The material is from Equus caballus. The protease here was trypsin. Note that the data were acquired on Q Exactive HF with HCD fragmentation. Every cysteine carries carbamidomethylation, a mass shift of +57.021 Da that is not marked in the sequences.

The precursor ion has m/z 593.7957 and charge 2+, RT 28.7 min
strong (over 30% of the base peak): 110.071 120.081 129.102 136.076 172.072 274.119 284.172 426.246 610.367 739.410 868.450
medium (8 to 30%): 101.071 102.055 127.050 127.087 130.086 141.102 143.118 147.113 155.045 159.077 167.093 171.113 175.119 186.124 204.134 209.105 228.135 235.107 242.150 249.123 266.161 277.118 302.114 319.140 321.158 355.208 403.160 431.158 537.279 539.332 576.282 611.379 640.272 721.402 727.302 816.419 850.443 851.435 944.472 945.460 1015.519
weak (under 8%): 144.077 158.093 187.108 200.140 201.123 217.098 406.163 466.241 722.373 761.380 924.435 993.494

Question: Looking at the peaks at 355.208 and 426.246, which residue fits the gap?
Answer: The difference is 71.038, which corresponds to alanine (A), residue mass 71.037.

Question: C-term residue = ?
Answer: Lysine, K.

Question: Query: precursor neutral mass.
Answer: By the relation M = (m/z − 1.00728) × 2, M is 1185.577 Da.

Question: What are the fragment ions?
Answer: 147.11 is y1, 284.17 is y2, 355.21 is y3, 426.25 is y4, 539.33 is y5, 610.37 is y6, 739.41 is y7, 868.45 is y8, 1015.52 is y9, 172.07 is b2, 319.14 is b3, 129.10 is y1-H2O, 130.09 is y1-NH3, 266.16 is y2-H2O, 721.40 is y7-H2O, 850.44 is y8-H2O, 155.05 is b2-NH3, 302.11 is b3-NH3, 431.16 is b4-NH3, 144.08 is a2, 209.11 is AH internal, 249.12 is FE-CO internal, 277.12 is FE internal, 406.16 is FEE internal, 102.06 is E immonium, 110.07 is H immonium, 120.08 is F immonium

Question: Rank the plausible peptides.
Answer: GNFEEALAAHK [99%]

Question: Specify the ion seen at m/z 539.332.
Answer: m/z 539.332 is labelled y5, which refers to the last 5 residues (LAAHK), charge 1+.